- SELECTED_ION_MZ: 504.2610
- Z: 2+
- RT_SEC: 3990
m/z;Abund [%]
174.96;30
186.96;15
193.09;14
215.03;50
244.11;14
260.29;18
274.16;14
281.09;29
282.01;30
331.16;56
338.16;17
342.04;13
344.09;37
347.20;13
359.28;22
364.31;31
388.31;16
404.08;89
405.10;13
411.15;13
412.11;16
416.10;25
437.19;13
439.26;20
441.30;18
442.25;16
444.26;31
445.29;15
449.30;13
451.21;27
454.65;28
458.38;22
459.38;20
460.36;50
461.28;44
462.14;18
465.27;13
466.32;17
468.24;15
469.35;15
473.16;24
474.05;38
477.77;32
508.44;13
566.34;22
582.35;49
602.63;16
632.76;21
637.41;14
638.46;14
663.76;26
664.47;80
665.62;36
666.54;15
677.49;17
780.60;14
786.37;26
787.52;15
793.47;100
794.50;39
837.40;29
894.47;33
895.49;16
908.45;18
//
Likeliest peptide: VDEYGLGVR - 99%
Molecular formula: C44H70N12O15
Calculated monoisotopic mass: 1006.5084 Da
Intensity explained: 31%
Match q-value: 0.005
Residues whose order the peaks leave open: Y4-G5
Ions assigned: {"174.96": "y1", "215.03": "b2", "274.16": "y2", "331.16": "y3", "344.09": "b3", "444.26": "y4", "454.65": "y8++", "664.47": "y6", "665.62": "y6 M+1", "793.47": "y7", "794.50": "y7 M+1", "908.45": "y8"}

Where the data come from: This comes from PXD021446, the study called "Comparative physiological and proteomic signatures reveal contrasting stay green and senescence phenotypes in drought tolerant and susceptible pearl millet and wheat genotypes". The study covers Triticum aestivum and [Pennisetum] glaucum subsp. monodii. Enzyme used for proteolysis: trypsin. Tandem mass spectra were obtained on LTQ Orbitrap Elite by means of CID fragmentation. Low-resolution MS/MS; allow 0.5 m/z on fragment masses.